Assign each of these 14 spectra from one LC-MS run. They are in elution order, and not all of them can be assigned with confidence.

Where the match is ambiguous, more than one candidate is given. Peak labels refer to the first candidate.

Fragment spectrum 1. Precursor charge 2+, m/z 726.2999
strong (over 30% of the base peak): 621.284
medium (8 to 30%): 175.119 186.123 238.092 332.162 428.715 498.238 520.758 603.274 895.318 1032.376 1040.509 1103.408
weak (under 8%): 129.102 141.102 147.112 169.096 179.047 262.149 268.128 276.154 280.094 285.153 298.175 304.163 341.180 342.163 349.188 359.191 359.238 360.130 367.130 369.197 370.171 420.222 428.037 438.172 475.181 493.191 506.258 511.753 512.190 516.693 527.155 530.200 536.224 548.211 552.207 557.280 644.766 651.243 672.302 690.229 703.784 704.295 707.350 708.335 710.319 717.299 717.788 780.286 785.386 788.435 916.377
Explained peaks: {"y1": 175.119, "y4": 536.224, "y5": 651.243, "y6": 780.286, "y7": 895.318, "y8": 1032.376, "y8²⁺": 516.693, "y9": 1103.408, "y9²⁺": 552.207, "y10²⁺": 644.766, "b2": 349.188, "b3": 420.222, "b4": 557.280, "b5": 672.302, "b7": 916.377, "b2-NH3": 332.162, "precursor-H2O²⁺": 717.299, "precursor-NH3²⁺": 717.788}
Peptide candidates:
#1 YK[Carbamidomethyl]AHDEDNSC[Carbamidomethyl]R (prob. 70%)
#2 something unlisted (prob. 30%)

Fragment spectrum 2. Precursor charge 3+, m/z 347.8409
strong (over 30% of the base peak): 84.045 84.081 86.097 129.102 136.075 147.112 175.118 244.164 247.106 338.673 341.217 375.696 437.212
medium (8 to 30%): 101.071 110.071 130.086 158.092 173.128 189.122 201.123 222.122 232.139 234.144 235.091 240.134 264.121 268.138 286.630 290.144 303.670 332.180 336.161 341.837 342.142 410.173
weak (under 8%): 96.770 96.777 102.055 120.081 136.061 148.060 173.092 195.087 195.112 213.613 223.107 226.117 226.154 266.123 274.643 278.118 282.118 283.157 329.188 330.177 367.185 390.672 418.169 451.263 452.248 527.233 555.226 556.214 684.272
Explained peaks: {"y1": 147.112, "y2": 244.164, "y3": 341.217, "y5²⁺": 303.670, "y6²⁺": 332.180, "y7²⁺": 375.696, "y1-H2O": 129.102, "y1-NH3": 130.086, "y2-H2O": 226.154, "y4-H2O": 451.263, "y4-NH3": 452.248, "y7-NH3²⁺": 367.185, "b4-H2O": 418.169, "b5-H2O": 555.226, "b5-NH3": 556.214, "b5-H2O²⁺": 278.118, "b6-NH3": 684.272, "b7-H2O²⁺": 390.672, "a1": 101.071, "precursor-H2O³⁺": 341.837, "SGH internal": 282.118, "SGHQ internal": 410.173, "imm Q-NH3": 84.045, "imm K-NH3": 84.081, "imm H": 110.071, "imm Y": 136.075}
Peptide candidates:
#1 QYSGHQPPK (prob. 99%)
Peptide ends: one end was not made by the enzyme; Stretches of unproven order: Q1-Y2, H5-Q6

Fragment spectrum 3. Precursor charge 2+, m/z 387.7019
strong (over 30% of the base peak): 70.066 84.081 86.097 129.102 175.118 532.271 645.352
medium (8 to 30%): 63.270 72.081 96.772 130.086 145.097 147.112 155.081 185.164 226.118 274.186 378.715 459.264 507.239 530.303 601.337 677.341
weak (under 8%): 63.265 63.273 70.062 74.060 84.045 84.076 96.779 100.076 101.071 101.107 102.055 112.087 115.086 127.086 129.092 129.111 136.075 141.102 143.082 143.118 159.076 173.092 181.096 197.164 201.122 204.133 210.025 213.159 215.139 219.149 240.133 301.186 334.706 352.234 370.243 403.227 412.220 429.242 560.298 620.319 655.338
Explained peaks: {"y1": 147.112, "y5": 507.239, "y6": 620.319, "y7": 677.341, "b2": 155.081, "b5": 412.220, "y1-H2O": 129.102, "y1-NH3": 130.086, "a2": 127.086, "imm P": 70.066, "imm E-H2O": 84.045, "imm K-NH3": 84.081, "imm L/I": 86.097, "imm K": 101.107, "imm E": 102.055}
Peptide candidates:
#1 PGLSGSEK (prob. 80%)
#2 something unlisted (prob. 20%)

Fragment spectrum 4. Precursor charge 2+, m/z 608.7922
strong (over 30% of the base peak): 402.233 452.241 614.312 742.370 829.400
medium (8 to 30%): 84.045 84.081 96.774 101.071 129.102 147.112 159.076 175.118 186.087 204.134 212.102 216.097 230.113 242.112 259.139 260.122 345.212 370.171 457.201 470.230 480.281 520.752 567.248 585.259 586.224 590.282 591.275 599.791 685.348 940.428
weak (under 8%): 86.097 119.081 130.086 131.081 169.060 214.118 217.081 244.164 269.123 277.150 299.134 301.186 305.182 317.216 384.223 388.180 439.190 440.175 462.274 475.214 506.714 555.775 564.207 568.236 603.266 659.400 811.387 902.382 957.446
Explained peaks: -
Peptide candidates: not identified

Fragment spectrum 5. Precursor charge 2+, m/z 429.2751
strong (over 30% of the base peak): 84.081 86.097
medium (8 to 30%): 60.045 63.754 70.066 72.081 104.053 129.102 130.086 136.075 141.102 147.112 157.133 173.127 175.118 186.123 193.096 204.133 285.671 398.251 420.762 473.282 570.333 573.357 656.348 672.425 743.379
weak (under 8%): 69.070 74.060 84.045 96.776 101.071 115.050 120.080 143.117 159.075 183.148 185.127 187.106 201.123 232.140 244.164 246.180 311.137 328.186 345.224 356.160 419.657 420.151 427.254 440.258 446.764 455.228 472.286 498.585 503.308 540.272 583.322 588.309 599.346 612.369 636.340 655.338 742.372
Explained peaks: -
Peptide candidates: no confident match

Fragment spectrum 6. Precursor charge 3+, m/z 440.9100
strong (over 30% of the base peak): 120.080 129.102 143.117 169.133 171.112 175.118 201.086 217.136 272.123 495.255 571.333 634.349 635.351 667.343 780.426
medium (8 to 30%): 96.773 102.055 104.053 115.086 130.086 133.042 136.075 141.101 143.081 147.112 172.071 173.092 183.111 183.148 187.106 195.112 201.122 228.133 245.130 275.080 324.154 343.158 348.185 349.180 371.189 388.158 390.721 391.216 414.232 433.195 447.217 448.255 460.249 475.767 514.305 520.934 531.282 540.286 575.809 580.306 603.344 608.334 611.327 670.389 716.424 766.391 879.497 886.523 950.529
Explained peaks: {"y1": 147.112, "y4": 580.306, "y5": 667.343, "y6": 780.426, "y6²⁺": 390.721, "y7": 879.497, "y8": 950.529, "y8²⁺": 475.767, "y9²⁺": 540.286, "y10²⁺": 575.809, "y11²⁺": 611.327, "b2": 171.112, "b4": 371.189, "y1-H2O": 129.102, "y1-NH3": 130.086, "y5-CH4SO": 603.344, "y6-CH4SO": 716.424, "y9-H2O²⁺": 531.282, "a2": 143.117, "AAE internal": 272.123, "AAEA internal": 343.158, "imm E": 102.055, "imm M": 104.053}
Peptide candidates:
#1 VAAEAVLSM[Oxidation]TK[Carbamidomethyl]K (prob. 75%)
#2 something unlisted (prob. 25%)

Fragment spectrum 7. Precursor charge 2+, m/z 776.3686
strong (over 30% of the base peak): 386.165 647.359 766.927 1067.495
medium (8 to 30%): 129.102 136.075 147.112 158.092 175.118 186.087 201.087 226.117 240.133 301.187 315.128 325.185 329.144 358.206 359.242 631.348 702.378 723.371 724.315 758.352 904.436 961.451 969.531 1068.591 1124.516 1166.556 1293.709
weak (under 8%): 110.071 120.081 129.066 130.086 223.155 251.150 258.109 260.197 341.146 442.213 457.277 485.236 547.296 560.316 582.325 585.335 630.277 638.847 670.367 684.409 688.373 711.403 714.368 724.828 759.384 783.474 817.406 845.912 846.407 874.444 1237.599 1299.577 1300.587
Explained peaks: {"y1": 147.112, "y6": 631.348, "y7": 702.378, "y8": 817.406, "y9": 904.436, "y10": 1067.495, "y11": 1166.556, "y12": 1237.599, "b2": 186.087, "b3": 315.128, "b4": 386.165, "b5": 485.236, "y1-H2O": 129.102, "y1-NH3": 130.086, "b6-H2O": 630.277, "a2": 158.092, "QAE internal": 329.144, "imm Y": 136.075}
Peptide candidates:
#1 [Carbamidomethyl]-GAEAVYSDAGQAEVK (prob. 70%)
#2 something unlisted (prob. 30%)

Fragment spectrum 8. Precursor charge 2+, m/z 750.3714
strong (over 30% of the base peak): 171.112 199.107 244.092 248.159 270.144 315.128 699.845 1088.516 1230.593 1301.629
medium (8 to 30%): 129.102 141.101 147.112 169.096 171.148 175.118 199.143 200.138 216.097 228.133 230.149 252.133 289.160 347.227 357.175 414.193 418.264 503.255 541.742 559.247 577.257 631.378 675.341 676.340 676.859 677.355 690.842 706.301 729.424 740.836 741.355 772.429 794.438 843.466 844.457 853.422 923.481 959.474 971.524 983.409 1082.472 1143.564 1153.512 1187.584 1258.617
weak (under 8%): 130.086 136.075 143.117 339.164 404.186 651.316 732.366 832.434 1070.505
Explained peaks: -
Peptide candidates: no confident match

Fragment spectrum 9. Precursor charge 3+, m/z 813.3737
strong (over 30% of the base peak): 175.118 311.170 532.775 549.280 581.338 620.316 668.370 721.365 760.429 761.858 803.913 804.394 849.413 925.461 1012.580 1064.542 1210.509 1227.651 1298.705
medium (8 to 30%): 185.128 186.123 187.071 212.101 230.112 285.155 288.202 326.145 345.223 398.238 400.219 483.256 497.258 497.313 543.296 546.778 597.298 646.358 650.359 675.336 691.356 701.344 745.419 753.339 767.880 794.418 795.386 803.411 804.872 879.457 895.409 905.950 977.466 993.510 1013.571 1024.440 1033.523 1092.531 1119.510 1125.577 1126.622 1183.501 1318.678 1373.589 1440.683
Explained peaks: -
Peptide candidates: not identified

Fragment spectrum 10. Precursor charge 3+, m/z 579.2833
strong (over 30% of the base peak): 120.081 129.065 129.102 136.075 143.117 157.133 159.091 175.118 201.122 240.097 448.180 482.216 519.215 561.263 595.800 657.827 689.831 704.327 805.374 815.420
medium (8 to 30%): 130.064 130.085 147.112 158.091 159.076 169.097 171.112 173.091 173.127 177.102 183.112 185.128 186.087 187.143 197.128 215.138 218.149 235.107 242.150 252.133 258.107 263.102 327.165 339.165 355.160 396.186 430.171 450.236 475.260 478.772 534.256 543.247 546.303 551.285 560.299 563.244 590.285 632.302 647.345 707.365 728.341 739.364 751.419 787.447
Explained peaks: {"y1": 175.118, "y7": 815.420, "y10²⁺": 595.800, "y12²⁺": 689.831, "y13²⁺": 739.364, "b2": 258.107, "y1-NH3": 158.091, "y7-CH4SO": 751.419, "y12-CH4SO²⁺": 657.827, "y13-CH4SO²⁺": 707.365, "b2-H2O": 240.097, "b3-H2O": 339.165, "b4-H2O": 396.186, "imm F": 120.081}
Peptide candidates:
#1 EQVGMFDISHM[Oxidation]GVLR as its M+1 isotope (prob. 80%)
#2 something unlisted (prob. 20%)

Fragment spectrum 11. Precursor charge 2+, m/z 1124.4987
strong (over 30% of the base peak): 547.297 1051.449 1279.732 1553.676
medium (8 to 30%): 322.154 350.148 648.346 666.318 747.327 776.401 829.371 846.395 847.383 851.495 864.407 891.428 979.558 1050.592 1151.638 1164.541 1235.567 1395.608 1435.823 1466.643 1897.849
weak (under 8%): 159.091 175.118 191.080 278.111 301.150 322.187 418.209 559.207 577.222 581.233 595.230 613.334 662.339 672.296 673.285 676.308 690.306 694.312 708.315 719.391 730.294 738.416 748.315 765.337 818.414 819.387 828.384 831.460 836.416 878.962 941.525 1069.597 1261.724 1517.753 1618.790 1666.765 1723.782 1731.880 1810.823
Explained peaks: {"y1": 175.118, "y2": 322.187, "y4": 547.297, "y5": 648.346, "y7": 776.401, "y8": 891.428, "y9": 1051.449, "y10": 1164.541, "y12": 1395.608, "y13": 1466.643, "y14": 1553.676, "y15": 1666.765, "y16": 1723.782, "y17": 1810.823, "y18": 1897.849, "b2": 350.148, "b5": 581.233, "b6": 694.312, "b6-H2O": 676.308, "a2": 322.154, "a6": 666.318, "imm W": 159.091}
Peptide candidates:
#1 YWSSGISAC[Carbamidomethyl]AIC[Carbamidomethyl]DGATPQFR as its M+1 isotope (prob. 99%)
Stretches of unproven order: Y1-W2, C9-A10, G14-A15, P17-Q18

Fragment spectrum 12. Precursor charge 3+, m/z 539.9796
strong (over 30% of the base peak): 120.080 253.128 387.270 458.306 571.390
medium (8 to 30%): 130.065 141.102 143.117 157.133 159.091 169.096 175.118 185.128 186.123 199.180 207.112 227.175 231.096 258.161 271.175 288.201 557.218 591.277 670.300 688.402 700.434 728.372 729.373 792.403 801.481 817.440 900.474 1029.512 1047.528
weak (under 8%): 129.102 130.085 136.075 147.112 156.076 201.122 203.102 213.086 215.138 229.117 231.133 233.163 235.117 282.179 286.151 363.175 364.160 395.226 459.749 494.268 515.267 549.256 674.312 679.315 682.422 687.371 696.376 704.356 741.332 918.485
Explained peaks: -
Peptide candidates: unidentified

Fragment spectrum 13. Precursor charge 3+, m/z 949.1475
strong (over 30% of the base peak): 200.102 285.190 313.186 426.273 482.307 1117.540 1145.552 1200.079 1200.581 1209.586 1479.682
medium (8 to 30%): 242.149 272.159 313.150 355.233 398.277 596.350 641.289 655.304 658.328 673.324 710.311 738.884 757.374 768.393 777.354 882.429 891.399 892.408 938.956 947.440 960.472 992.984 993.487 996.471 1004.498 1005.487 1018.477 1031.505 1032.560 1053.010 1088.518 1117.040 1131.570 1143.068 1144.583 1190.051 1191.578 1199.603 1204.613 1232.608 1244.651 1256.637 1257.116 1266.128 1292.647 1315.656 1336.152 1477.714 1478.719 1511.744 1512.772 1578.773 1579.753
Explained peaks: {"y4": 482.307, "y5": 596.350, "y8": 1032.560, "y10": 1204.613, "y12": 1479.682, "y16²⁺": 938.956, "y17²⁺": 996.471, "y18²⁺": 1053.010, "y19²⁺": 1088.518, "y20²⁺": 1117.040, "y21²⁺": 1145.552, "y22²⁺": 1209.586, "y23²⁺": 1266.128, "b3": 200.102, "b4": 313.186, "b5": 426.273, "y22-H2O²⁺": 1200.581, "y23-H2O²⁺": 1257.116, "a4": 285.190, "a5": 398.277, "IQ internal": 242.149, "LIQ internal": 355.233, "y20²⁺ M+1": 1117.540}
Peptide candidates:
#1 AAGLIQGGALDNALVC[Carbamidomethyl]DGDHWLNPPLR as its M+2 isotope (prob. 99%)
Stretches of unproven order: A1-G3, N12-V15, C16-D17, G18-D19, H20-L22, P24-R27

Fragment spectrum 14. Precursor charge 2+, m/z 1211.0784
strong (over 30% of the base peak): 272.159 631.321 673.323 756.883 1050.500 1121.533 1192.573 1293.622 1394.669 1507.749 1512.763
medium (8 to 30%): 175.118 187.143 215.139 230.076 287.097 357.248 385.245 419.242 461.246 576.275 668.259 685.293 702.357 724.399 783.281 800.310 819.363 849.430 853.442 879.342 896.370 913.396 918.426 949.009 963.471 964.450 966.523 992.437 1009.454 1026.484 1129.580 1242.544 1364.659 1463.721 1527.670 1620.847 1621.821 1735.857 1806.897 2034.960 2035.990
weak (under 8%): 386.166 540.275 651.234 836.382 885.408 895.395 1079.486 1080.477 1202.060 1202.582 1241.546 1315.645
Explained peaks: {"y1": 175.118, "y3": 419.242, "y5": 631.321, "y6": 702.357, "y7": 849.430, "y8": 963.471, "y9": 1050.500, "y10": 1121.533, "y11": 1192.573, "y12": 1293.622, "y13": 1394.669, "y14": 1507.749, "y15": 1620.847, "y16": 1735.857, "y17": 1806.897, "b2": 230.076, "b3": 287.097, "b4": 386.166, "b7": 685.293, "b8": 800.310, "b9": 913.396, "b10": 1026.484, "b7-NH3": 668.259, "b8-NH3": 783.281, "b9-H2O": 895.395, "b9-NH3": 896.370, "b10-NH3": 1009.454, "a9": 885.408, "precursor-NH3²⁺": 1202.060, "IT-CO internal": 187.143, "IT internal": 215.139}
Peptide candidates:
#1 NDGVNNADLITTAASNFAPDMIR as its M+1 isotope (prob. 99%)
Stretches of unproven order: N1-D2, P19-D20, M21-I22

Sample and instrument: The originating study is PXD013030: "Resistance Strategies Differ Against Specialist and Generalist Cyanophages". Recorded for this sample: organism: Synechococcus; treatment: cyanophage infection. Digested with trypsin. Setup: Q Exactive, HCD.